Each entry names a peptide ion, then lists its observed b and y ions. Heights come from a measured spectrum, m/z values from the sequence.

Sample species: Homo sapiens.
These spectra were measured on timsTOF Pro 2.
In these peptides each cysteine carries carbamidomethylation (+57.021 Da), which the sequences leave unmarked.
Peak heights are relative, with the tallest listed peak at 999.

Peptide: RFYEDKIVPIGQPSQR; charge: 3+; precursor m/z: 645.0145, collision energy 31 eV
441.743 560 y8(2+)
487.262 853 y4
615.321 999 y5
785.426 870 y7
839.405 276 b6
882.479 620 y8
952.489 801 b7
981.548 517 y9
1051.557 551 b8
1318.715 629 b11

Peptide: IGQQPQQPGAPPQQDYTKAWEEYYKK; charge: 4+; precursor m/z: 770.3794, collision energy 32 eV
299.171 608 b3
427.230 819 b4
524.283 368 b5
652.341 804 b6
780.400 999 b7
812.388 405 y12(2+)
876.417 751 y13(2+)
934.474 143 b9
988.973 901 y15(2+)
1005.511 548 b10
1037.500 969 y16(2+)
1073.018 616 y17(2+)
1101.529 420 y18(2+)
1102.564 503 b11
1150.055 751 y19(2+)
1345.679 533 y10

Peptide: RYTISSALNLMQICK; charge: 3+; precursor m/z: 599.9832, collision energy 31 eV
307.143 999 y2
548.286 268 y4
779.405 673 b7
792.411 420 y6
892.489 405 b8
906.454 615 y7
1006.532 80 b9

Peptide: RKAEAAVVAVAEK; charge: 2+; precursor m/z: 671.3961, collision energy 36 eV
446.261 999 y4
485.283 619 b4
627.357 371 b6
726.426 477 b7
825.494 212 b8
857.509 654 y9
896.531 486 b9
986.552 230 y10
995.600 601 b10
1066.637 424 b11
1195.679 451 b12

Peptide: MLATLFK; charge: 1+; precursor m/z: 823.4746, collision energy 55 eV
245.132 816 b2
294.181 578 y2
316.169 353 b3
407.265 666 y3
417.217 442 b4
508.313 700 y4
530.301 999 b5
579.350 523 y5
677.369 82 b6
692.434 462 y6

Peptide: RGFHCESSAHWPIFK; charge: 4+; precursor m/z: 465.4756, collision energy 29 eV
294.181 385 y2
361.198 307 b3
394.169 771 b6(2+)
407.265 999 y3
437.685 862 b7(2+)
481.201 744 b8(2+)
498.257 803 b4
504.318 490 y4
516.719 72 b9(2+)
585.249 522 b10(2+)
658.288 868 b5
678.289 346 b11(2+)
690.397 268 y5
726.815 516 b12(2+)
787.330 431 b6
961.394 529 b8
1032.432 483 b9
1169.490 483 b10

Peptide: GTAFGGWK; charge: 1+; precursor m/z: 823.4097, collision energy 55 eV
230.114 414 b3
333.192 351 y2
377.182 327 b4
390.214 634 y3
447.235 999 y4
491.225 200 b6
594.303 531 y5
665.341 565 y6
677.304 224 b7